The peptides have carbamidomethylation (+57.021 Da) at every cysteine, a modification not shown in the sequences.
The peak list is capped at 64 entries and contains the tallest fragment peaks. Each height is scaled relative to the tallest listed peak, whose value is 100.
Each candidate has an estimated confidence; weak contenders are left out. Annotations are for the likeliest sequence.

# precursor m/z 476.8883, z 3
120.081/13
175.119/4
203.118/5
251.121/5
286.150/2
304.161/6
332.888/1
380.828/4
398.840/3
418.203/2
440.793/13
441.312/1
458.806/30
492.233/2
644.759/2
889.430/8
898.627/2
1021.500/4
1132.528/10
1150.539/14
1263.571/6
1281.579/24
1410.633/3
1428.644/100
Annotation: 175.12 -> y1, 304.16 -> y2, 418.20 -> y3, 1021.50 -> y8, 1150.54 -> y9, 1281.58 -> y10, 286.15 -> y2-18, 1132.53 -> y9-18, 1263.57 -> y10-18, 251.12 -> a2, 1428.64 -> precursor, 120.08 -> imm(F)
Putative IDs:
* FMELLEPLNER plus a calcium ion in place of two protons (+37.947 Da), site not determined - highly likely
From protein: Spectrin beta chain, non-erythrocytic 1 (SPTBN1, Q01082); Taxon: Homo sapiens; Observed mass: 1427.643 Da

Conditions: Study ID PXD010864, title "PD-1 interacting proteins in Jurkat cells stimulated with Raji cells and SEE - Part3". The biological source of the sample is Homo sapiens. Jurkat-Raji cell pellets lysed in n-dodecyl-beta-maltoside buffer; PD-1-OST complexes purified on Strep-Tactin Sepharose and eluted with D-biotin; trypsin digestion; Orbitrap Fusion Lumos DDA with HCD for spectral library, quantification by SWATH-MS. Sample conditions: strain: Jurkat T cells with Raji B cells; material: cell lysate; extract: Strep-Tactin affinity purification of PD-1 complexes. Proteins were digested with trypsin. Mass spectrometer: Orbitrap Fusion Lumos. Fragment peaks have been charge-reduced to 1+ wherever their charge could be determined.